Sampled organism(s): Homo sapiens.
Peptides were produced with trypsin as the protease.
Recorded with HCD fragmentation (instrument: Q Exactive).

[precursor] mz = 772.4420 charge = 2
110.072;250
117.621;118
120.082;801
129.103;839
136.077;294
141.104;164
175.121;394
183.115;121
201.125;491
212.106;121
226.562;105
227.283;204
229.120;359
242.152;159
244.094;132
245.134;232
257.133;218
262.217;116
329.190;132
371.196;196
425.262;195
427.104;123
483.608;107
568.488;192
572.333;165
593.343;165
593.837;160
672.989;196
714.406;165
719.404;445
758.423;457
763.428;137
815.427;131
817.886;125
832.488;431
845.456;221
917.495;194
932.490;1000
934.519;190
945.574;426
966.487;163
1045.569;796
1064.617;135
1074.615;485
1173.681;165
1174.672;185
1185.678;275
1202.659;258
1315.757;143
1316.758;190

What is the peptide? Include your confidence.
EVLQELIFFLHR
Chance of being right: 99%

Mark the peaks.
imm H (110.07), imm F (120.08), y1 (175.12), a2 (201.13), b2 (229.12), int. LQE (371.20), y3 (425.26), y4 (572.33), y5 (719.40), precursor-H2O 2+ (763.43), y6 (832.49), y7 (945.57), y8 (1074.62), y10 (1315.76), y10 13C (1316.76)

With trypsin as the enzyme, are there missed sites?
Missed cleavages: none.

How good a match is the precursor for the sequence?
The deviation from the calculated m/z of 772.4352 is +8.8 ppm.